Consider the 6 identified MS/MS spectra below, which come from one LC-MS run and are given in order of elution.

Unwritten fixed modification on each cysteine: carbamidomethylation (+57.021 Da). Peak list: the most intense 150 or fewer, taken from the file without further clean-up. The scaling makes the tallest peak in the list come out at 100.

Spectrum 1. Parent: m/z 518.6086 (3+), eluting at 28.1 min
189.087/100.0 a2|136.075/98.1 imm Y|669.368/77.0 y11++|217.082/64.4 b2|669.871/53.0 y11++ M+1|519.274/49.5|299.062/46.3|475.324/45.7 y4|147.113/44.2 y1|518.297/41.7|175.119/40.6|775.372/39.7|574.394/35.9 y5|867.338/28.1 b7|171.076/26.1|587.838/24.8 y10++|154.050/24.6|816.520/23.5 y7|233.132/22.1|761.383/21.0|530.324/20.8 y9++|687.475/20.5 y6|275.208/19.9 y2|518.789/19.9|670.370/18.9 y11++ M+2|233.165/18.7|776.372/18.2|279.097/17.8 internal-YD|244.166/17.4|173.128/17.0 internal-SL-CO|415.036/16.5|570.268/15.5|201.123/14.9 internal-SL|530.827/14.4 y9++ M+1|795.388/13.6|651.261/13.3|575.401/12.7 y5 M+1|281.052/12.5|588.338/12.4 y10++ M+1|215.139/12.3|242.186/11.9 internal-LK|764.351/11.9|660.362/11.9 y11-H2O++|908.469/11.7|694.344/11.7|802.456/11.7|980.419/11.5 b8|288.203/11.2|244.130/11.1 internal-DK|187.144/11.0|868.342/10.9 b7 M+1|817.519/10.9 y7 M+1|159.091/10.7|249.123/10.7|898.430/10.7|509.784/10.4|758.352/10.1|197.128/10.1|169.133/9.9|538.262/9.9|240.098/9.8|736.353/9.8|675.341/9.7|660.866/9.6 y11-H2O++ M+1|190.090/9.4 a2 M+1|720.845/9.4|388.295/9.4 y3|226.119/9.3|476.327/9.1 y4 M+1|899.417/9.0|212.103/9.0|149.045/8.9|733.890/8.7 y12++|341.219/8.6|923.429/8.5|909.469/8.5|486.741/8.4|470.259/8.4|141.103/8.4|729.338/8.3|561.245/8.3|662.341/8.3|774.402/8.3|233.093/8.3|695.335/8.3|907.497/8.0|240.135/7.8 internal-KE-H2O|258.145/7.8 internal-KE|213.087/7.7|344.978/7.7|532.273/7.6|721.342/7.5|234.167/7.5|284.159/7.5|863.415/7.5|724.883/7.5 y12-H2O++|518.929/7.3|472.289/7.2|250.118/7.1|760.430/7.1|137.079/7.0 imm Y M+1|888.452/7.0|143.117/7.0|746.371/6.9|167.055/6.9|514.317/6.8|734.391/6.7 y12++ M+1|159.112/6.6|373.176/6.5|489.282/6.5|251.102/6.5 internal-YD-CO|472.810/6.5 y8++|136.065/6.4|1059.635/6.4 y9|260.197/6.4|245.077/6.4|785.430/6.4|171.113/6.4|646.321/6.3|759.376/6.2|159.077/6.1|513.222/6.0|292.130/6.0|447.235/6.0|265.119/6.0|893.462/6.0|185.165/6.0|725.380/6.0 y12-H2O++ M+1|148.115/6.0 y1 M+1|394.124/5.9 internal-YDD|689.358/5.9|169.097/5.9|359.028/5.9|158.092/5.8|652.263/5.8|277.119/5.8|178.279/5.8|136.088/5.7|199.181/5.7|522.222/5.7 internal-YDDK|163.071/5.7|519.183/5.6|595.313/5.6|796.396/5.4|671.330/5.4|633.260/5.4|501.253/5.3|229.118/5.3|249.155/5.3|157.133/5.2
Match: SEYDDKEIVSLKK
Confidence: 0.99

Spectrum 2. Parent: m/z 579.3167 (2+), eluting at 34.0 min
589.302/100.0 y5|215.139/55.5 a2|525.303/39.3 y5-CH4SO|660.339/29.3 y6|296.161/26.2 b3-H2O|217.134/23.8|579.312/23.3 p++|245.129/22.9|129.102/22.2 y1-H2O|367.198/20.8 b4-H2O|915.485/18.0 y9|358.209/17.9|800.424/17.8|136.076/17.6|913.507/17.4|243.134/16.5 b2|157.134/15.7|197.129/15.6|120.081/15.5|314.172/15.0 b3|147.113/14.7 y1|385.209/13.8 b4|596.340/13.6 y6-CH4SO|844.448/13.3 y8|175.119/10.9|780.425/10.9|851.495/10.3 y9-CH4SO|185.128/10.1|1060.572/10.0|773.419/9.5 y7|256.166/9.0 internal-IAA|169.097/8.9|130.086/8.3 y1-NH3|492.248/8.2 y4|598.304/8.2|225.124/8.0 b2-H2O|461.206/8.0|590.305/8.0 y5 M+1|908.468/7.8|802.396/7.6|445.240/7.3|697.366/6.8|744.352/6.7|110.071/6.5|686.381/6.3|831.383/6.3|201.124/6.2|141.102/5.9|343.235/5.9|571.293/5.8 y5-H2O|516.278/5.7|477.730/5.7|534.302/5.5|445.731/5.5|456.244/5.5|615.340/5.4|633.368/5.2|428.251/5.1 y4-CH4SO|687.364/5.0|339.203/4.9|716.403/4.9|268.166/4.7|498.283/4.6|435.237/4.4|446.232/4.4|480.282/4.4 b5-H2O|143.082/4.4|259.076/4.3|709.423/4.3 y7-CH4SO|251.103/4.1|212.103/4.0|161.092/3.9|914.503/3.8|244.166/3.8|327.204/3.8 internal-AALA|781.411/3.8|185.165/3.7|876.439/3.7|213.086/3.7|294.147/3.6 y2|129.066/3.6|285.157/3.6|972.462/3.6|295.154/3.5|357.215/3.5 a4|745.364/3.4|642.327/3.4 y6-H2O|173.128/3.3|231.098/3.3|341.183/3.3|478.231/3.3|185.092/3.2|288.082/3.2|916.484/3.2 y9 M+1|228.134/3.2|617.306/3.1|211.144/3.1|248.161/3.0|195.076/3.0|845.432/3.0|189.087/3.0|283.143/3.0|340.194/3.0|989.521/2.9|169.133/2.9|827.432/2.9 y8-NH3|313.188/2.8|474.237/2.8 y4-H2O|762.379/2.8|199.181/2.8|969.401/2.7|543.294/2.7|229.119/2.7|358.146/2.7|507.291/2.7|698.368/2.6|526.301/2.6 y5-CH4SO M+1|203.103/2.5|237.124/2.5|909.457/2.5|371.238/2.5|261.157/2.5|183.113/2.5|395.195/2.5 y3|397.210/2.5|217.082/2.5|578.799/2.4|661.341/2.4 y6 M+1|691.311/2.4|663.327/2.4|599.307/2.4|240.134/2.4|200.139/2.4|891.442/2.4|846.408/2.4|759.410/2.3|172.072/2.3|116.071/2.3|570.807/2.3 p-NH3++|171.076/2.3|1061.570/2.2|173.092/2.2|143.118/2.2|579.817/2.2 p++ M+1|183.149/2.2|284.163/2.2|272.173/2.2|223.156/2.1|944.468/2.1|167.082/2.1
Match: EIAALAPPTM[+15.9949]K
Confidence: 0.99

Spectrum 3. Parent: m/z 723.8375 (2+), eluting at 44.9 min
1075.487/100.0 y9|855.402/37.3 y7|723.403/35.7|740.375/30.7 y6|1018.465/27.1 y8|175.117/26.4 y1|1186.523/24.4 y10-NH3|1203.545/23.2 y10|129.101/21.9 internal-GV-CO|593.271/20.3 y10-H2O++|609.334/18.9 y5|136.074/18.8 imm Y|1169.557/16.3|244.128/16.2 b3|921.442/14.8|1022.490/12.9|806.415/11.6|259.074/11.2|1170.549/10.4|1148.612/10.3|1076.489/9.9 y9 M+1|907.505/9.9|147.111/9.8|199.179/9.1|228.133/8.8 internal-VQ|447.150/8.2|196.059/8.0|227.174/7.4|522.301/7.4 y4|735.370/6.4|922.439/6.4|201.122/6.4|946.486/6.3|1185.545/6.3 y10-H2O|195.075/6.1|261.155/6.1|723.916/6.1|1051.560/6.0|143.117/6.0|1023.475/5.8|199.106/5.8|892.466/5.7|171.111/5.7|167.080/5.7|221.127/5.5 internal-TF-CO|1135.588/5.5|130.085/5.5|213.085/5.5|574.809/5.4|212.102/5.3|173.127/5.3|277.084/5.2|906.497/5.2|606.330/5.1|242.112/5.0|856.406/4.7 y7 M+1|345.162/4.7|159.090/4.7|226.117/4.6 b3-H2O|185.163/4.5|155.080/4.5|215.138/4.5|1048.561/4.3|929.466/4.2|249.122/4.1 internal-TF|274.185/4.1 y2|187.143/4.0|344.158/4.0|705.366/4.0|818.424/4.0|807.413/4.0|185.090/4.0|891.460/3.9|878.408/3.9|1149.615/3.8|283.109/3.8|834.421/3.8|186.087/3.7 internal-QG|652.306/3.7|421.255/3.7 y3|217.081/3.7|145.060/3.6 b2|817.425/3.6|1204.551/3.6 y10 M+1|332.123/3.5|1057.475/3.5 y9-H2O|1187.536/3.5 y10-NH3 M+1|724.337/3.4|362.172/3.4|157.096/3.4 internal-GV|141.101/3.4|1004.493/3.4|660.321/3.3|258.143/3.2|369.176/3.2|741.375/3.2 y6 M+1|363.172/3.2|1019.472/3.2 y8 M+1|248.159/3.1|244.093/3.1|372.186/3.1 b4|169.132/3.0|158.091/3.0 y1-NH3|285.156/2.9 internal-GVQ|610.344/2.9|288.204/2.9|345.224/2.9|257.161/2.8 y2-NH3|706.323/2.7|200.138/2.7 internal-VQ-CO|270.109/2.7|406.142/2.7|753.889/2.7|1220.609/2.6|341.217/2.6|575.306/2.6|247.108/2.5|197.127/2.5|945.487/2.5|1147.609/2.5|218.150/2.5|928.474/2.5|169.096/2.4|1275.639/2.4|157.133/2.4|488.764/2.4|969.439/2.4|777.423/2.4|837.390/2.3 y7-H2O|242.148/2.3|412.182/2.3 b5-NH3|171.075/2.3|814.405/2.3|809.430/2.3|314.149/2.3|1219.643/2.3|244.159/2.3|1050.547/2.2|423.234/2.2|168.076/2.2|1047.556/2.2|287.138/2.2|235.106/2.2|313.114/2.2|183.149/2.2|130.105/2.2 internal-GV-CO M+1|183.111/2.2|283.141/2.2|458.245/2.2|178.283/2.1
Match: SGVQGYDMSTFVR
Confidence: 0.99

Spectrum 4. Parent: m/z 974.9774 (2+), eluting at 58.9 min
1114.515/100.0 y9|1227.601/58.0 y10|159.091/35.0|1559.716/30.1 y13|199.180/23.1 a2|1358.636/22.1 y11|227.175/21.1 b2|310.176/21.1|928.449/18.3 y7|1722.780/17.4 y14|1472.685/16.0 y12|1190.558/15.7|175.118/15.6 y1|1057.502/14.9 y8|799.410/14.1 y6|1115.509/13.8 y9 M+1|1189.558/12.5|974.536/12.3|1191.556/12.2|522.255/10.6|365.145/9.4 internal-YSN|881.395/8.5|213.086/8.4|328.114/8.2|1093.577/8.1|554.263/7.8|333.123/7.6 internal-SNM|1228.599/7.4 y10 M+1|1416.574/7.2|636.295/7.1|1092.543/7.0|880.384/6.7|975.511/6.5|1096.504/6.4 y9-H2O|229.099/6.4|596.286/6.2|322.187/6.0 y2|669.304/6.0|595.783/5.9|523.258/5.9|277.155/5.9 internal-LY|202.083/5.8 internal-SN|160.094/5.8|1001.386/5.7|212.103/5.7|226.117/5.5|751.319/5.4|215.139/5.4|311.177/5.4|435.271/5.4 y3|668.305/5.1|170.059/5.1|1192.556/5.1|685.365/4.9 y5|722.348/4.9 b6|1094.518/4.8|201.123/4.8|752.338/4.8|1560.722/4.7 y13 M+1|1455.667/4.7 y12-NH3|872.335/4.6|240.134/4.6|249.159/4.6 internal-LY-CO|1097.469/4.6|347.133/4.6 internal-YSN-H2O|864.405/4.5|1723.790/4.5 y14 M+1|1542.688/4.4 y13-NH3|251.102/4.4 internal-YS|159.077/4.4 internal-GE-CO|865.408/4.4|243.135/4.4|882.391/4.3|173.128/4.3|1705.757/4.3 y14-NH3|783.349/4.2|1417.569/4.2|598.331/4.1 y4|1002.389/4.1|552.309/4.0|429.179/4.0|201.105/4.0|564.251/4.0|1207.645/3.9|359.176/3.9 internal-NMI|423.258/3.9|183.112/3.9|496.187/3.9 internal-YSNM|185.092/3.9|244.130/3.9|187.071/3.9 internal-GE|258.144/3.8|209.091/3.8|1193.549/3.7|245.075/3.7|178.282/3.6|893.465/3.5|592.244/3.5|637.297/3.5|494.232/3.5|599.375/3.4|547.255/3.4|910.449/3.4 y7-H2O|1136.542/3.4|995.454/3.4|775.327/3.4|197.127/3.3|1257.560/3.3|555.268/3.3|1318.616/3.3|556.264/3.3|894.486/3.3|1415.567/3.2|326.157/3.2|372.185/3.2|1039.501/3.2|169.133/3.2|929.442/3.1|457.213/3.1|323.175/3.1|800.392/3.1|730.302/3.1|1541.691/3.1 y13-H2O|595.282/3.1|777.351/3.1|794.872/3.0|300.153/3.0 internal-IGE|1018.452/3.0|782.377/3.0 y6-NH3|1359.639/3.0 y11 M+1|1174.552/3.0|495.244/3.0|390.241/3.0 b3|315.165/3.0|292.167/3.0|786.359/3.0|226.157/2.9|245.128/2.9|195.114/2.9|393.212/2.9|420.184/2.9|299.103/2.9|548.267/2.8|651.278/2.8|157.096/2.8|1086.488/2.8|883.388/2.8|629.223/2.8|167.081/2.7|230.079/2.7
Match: ILYSNMIGEENSYLFR
Confidence: 0.99
Looks chimeric with: KPDDWDDEIDGEWEPPMIDNPDYK [z=3] - 226.16 b2; 310.18 y2; 522.26 y4; 636.30 y5; 751.32 y6; 864.41 y7; 872.34 b7; 995.45 y8; 1001.39 b8; 1189.56 y10; 1415.57 b12

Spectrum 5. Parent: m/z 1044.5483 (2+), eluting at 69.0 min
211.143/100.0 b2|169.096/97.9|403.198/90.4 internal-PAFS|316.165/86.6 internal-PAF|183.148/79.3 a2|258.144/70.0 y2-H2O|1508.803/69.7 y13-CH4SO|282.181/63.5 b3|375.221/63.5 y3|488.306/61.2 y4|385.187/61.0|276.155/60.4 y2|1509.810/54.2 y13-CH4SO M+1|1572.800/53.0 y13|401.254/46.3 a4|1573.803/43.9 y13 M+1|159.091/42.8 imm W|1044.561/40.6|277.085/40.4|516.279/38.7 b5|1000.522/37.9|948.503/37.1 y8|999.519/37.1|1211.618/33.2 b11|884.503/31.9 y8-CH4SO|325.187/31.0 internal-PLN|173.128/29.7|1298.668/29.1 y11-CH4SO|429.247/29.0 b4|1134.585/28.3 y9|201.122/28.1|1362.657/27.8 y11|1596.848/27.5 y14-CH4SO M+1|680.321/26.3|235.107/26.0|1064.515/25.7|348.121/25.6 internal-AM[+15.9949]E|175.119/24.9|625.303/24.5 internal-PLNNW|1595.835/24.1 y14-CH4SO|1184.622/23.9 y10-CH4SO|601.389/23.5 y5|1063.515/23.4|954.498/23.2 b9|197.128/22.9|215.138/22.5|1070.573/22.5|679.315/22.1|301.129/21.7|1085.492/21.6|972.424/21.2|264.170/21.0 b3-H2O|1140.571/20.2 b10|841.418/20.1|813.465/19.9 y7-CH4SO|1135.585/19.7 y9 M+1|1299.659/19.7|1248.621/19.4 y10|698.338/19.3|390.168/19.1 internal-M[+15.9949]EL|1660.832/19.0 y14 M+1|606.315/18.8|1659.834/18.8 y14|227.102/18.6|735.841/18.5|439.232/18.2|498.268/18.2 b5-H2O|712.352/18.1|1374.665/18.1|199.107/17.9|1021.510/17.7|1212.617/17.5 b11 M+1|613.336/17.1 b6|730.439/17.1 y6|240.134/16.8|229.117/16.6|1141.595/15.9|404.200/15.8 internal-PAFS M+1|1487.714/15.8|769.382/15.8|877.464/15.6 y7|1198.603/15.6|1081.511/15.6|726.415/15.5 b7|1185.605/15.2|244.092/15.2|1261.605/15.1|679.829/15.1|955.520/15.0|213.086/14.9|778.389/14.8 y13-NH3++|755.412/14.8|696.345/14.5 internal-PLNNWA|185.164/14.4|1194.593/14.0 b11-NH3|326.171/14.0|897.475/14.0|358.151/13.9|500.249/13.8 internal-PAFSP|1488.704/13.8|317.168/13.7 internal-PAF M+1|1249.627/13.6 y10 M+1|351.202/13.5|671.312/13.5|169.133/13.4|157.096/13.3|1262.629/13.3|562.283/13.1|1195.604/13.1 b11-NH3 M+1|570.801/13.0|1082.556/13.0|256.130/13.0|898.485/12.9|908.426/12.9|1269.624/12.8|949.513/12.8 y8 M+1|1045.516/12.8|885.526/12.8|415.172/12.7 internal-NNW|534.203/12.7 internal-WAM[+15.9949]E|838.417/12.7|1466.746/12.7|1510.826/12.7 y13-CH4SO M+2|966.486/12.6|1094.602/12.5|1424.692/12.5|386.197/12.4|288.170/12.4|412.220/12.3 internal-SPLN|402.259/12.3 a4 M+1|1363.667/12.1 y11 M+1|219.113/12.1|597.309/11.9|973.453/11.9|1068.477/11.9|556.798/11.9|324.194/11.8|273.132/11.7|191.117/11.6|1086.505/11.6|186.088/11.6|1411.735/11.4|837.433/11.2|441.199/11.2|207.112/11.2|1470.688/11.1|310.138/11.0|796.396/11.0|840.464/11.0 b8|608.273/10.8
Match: IPAFSPLNNWAM[+15.9949]ELLVEK
Confidence: 0.98

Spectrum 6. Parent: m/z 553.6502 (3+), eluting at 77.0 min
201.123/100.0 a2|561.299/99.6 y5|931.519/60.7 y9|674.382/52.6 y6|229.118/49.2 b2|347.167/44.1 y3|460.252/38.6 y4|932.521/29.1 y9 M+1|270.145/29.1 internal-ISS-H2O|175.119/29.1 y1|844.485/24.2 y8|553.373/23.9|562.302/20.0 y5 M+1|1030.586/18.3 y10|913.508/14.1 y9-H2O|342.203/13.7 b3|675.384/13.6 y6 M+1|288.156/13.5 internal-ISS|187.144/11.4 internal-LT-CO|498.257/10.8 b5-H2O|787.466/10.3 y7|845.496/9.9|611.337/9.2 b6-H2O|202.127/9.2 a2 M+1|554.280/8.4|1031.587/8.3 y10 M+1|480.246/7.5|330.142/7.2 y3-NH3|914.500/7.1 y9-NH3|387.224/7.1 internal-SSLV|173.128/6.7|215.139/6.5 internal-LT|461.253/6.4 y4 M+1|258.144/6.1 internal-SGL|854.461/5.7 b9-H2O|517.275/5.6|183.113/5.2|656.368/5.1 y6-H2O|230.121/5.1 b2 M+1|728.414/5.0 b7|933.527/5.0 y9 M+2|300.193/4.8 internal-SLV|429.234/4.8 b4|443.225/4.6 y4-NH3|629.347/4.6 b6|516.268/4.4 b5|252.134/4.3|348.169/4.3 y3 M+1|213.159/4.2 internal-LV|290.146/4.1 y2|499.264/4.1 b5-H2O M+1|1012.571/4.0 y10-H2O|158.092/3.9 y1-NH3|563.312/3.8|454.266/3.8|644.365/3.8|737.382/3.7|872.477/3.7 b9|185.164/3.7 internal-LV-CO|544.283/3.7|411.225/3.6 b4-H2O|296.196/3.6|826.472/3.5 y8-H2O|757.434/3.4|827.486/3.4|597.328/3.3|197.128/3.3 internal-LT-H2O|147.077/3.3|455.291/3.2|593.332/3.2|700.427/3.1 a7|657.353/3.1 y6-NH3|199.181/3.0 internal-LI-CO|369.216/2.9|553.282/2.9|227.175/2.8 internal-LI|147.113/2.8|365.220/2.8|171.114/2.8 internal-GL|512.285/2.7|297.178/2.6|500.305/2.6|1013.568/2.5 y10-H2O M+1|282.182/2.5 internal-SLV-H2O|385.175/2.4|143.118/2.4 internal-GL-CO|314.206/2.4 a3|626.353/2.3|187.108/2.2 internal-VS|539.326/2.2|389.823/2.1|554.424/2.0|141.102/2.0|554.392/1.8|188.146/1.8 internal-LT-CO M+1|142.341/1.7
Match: DLISSLVSGLLTIGDR
Confidence: 0.99

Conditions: Experimental condition: organism: Meandrina meandrites; material: coral nubbin (tissue with skeleton). enzyme=trypsin. Spectrometer: Orbitrap Fusion Lumos.